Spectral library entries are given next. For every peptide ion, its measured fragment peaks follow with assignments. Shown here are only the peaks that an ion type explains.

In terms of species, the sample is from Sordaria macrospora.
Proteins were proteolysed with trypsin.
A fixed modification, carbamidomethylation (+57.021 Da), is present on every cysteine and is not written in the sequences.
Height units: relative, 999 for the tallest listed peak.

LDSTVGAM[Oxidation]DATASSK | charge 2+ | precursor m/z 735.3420
129.10(107) = y1-18
147.11(56) = y1
201.12(90) = a2
229.12(196) = b2
234.14(57) = y2
298.14(59) = b3-18
316.15(43) = b3
321.18(102) = y3
392.22(81) = y4
399.19(201) = b4-18
493.26(90) = y5
498.26(61) = b5-18
527.25(60) = y11^2+
564.30(101) = y6
679.32(83) = y7
762.37(85) = y8-64
826.36(109) = y8
833.40(85) = y9-64
890.42(558) = y10-64
897.40(141) = y9
936.40(47) = y10-18
954.42(999) = y10
989.49(122) = y11-64
1053.49(280) = y11
1241.55(64) = y13
Confidence in the match: 99%

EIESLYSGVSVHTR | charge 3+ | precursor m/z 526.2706
136.08(599) = immonium Y
173.13(198) = internal SL-28
175.12(67) = y1
199.07(175) = internal ES-18
201.12(108) = internal SL
215.14(643) = a2
217.08(102) = internal ES
223.11(102) = internal YS-28
225.12(233) = b2-18
243.13(94) = b2
244.13(33) = internal SGV
249.16(110) = internal LY-28
251.10(90) = internal YS
276.17(93) = y2
277.16(36) = internal LY
290.11(65) = internal YSG-18
308.12(49) = internal YSG
312.15(121) = internal IES-18
330.16(59) = internal IES
354.17(94) = b3-18
364.19(39) = internal SLY
378.21(60) = y7^2+
413.23(263) = y3
421.73(93) = y8^2+
441.19(87) = b4-18
512.29(147) = y4
582.30(40) = y5-17
599.32(764) = y5
698.39(134) = y6
755.41(609) = y7
824.44(64) = y8-18
842.45(999) = y8
987.49(121) = y9-18
1005.52(564) = y9
Confidence in the match: 99%

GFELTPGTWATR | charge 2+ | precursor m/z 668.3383
102.06(17) = immonium E
120.08(139) = immonium F
175.12(34) = y1
177.10(234) = a2
205.10(233) = b2
215.14(47) = internal LT
243.13(26) = internal EL
277.12(31) = internal FE
306.14(20) = a3
326.17(38) = internal ELT-18
334.14(169) = b3
344.18(11) = internal ELT
347.20(18) = y3
394.71(47) = y7^2+
419.23(12) = a4
445.23(11) = y8^2+
447.22(26) = b4
520.27(22) = a5
530.26(20) = b5-18
533.28(29) = y4
548.27(45) = b5
691.35(54) = y6
770.40(15) = y7-18
771.38(22) = y7-17
788.41(999) = y7
889.45(238) = y8
984.53(14) = y9-18
1002.53(136) = y9
1131.58(33) = y10
Confidence in the match: 99%

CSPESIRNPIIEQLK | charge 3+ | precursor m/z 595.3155
129.10(107) = y1-18
130.09(74) = y1-17
133.04(107) = a1
147.11(134) = y1
199.11(63) = internal PE-28
220.07(517) = a2
227.10(64) = internal PE
248.07(241) = b2
260.20(113) = y2
388.26(57) = y3
512.96(137) = y13^3+
517.30(121) = y4
583.32(50) = internal PESIR
630.38(233) = y5
655.89(233) = y11^2+
697.36(101) = internal PESIRN
720.41(153) = y12^2+
768.94(999) = y13^2+
840.52(79) = y7
1623.91(160) = y14
Confidence in the match: 99%